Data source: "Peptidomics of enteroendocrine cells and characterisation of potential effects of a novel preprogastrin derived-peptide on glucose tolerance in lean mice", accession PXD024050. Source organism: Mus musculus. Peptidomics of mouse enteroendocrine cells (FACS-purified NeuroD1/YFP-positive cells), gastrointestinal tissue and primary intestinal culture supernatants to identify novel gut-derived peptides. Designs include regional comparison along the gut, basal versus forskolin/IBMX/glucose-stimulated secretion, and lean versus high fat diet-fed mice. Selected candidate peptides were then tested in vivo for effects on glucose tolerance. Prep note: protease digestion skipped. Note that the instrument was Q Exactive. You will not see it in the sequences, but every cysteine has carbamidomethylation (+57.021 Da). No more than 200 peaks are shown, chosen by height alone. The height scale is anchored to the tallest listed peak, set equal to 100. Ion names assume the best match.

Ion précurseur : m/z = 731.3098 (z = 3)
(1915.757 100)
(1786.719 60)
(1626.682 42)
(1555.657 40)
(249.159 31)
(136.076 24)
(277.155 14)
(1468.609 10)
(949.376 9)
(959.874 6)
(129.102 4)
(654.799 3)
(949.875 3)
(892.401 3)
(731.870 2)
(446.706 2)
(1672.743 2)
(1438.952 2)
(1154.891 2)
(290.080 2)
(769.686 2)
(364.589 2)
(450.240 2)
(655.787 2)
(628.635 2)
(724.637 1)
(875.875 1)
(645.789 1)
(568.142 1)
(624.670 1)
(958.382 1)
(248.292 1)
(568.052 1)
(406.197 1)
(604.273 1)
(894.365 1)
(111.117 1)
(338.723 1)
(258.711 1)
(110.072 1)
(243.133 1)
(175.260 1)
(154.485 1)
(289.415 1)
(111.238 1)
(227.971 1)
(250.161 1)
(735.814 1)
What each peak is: 892.401 y7; 446.706 y7++; 604.273 y10++; 654.799 y11++; 1468.609 y12; 1555.657 y13; 1626.682 y14; 1786.719 y15; 1915.757 y16; 958.382 y16++; 277.155 b2; 406.197 b3; 645.789 y11-H2O++; 949.376 y16-H2O++; 249.159 a2; 243.133 internal LE; 290.080 internal EC; 136.076 immonium Y; 250.161 a2 isotope; 949.875 y16-H2O++ isotope
Peptide call: YLECASCTSLDQSCERGR
Match confidence: high
Not ruled out: -
Monoisotopic mass: 2190.9092 Da
Backbone bonds with an ion: 8 of 17
Protein: Urokinase plasminogen activator surface receptor (Plaur, P35456)
Location: 116-133